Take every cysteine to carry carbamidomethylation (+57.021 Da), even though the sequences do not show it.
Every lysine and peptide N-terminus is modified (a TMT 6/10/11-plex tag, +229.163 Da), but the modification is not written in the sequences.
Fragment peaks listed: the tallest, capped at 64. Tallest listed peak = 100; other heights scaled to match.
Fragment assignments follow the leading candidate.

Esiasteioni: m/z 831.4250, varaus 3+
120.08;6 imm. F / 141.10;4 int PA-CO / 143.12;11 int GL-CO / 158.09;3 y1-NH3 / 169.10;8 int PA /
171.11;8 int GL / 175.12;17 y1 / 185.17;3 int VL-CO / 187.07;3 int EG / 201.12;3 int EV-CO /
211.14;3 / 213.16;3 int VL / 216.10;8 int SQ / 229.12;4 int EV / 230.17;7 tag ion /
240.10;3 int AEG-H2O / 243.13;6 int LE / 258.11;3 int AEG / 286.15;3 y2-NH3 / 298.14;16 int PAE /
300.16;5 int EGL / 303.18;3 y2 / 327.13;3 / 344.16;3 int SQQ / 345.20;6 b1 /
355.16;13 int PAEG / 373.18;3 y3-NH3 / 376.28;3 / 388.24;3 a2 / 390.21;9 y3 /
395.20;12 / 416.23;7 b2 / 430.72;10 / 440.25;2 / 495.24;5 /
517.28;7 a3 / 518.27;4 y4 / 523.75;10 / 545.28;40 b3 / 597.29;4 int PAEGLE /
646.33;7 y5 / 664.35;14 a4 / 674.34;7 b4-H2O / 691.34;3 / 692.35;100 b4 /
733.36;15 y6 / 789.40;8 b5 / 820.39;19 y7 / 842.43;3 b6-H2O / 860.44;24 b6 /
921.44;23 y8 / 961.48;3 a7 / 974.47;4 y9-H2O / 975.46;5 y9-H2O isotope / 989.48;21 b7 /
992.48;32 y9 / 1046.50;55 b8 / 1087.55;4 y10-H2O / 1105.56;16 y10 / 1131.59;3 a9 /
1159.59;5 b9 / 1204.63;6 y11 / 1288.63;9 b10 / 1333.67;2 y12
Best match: DAEFPAEGLEVLATSSQQSQR
How sure: 99%
Modifications: only the fixed ones
Elemental formula: C103[13C]4H171N28[15N]O39
Theoretical neutral mass: 2491.2394 Da
Intensity explained: 92%
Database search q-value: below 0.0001
Protein match: Protein prune homolog 2 (Prune2, Q52KR3)
Stretches of unproven order: none

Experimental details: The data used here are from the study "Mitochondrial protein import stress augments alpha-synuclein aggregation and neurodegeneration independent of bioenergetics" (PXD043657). The sample material stems from Mus musculus. Recorded for this sample: material: spinal cord, Triton X-100 insoluble fraction; extract: 0.5% Triton X-100 insoluble fraction. Digestion of the proteins employed trypsin. Note that the instrument was Orbitrap Fusion Lumos.